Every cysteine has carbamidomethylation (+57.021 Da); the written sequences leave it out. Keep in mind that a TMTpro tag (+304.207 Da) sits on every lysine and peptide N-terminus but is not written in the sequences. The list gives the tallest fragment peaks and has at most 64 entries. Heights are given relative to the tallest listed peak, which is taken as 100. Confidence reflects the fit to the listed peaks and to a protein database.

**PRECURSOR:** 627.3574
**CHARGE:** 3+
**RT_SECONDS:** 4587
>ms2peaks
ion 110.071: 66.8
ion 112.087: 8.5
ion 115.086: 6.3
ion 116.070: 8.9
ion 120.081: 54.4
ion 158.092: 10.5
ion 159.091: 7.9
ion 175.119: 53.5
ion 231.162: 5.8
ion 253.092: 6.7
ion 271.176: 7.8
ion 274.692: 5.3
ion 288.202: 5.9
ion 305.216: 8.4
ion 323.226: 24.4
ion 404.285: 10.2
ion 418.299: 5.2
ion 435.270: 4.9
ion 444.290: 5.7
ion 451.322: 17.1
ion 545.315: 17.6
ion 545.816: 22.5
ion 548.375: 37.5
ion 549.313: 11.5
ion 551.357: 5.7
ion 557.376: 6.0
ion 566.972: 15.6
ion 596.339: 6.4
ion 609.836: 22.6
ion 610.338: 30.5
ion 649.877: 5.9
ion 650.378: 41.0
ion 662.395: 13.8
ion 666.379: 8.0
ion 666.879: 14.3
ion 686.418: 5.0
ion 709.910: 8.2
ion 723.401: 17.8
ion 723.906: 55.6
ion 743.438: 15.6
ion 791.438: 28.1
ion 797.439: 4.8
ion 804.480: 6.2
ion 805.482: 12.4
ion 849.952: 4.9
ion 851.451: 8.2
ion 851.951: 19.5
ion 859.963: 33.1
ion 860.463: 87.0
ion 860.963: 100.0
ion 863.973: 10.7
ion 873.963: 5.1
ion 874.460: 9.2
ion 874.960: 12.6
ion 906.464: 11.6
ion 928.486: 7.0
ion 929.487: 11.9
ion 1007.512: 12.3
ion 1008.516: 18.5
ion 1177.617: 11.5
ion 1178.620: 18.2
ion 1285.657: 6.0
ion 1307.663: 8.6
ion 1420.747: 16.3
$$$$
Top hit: RLEGLTDEINFLR (prob. 99%)
Monoisotopic mass: 1879.0488 Da
Bond coverage: 10 of 12
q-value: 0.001
Protein: Keratin, type II cytoskeletal 8 (KRT8, P05787)
Residues: 213-225
Termini: one end was not made by the enzyme
Residues whose order the peaks leave open: L2-E3, G4-L5
Interpreted peaks: immonium R-NH3 at 112.087 | immonium F at 120.081 | y1-NH3 at 158.092 | y1 at 175.119 | b1^2 at 231.162 | y2-NH3 at 271.176 | y2 at 288.202 | cleaved tag at 305.216 | y3 at 435.270 | b7^2 at 545.315 | b7^2 iso1 at 545.816 | y4 at 549.313 | b2-NH3 at 557.376 | b8^2 at 609.836 | b8^2 iso1 at 610.338 | y5 at 662.395 | b9^2 at 666.379 | b3-NH3 at 686.418 | b10^2 at 723.401 | b4-NH3 at 743.438 | y6 at 791.438 | y7 at 906.464 | y8 at 1007.512 | y10 at 1177.617

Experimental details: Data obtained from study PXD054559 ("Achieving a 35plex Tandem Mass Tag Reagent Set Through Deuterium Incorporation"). Organism: Homo sapiens. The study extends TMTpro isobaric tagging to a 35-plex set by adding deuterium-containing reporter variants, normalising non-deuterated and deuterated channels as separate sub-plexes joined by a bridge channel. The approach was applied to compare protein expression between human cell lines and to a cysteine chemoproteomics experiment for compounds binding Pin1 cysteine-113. Sample conditions: material: cells. Peptides were produced with trypsin as the protease. The fragments were produced by HCD.